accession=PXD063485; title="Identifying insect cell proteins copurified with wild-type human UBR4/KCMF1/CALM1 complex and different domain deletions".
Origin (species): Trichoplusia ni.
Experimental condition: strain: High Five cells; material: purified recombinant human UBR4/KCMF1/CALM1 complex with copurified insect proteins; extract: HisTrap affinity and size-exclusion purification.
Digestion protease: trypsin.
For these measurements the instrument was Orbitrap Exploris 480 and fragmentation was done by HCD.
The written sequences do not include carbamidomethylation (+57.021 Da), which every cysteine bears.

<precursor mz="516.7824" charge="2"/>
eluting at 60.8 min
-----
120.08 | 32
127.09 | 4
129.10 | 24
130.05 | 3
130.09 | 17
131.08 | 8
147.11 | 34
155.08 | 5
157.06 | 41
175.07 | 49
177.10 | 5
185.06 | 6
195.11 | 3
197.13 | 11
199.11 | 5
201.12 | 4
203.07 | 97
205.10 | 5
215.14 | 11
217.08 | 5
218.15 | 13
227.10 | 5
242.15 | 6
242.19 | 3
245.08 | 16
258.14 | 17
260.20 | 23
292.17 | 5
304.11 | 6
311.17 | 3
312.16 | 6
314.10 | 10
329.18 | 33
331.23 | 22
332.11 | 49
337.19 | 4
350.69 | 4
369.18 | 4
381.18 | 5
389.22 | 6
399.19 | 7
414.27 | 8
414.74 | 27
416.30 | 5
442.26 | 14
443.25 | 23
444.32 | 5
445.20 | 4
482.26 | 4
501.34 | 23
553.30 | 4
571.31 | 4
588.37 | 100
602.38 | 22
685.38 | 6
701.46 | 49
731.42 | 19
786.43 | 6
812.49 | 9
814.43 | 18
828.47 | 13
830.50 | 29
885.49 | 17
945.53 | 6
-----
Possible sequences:
  SDEISGLALK [0.99]
PTMs: none | Molecular formula: C44H77N11O17 | Error: +0.3 ppm | Backbone bonds with an ion: 9 of 9 | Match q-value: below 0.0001 | Protein match: Uncharacterized protein LOC113501910 isoform X1 (LOC113501910, A0A7E5WED3) | Protein positions: 338-347 | Measured neutral mass: 1031.550 Da
Fragment annotation: y1-H2O (129.10); y1-NH3 (130.09); y1 (147.11); a2 (175.07); b2-H2O (185.06); int IS (201.12); b2 (203.07); int DE-CO (217.08); int GLA (242.15); y2-H2O (242.19); int DE (245.08); int ISG (258.14); y2 (260.20); a3 (304.11); b3-H2O (314.10); int SGLA (329.18); y3 (331.23); b3 (332.11); y4 (444.32); b4 (445.20); y5 (501.34); y6 (588.37); y7 (701.46); y8-H2O (812.49); y8 (830.50); y9 (945.53)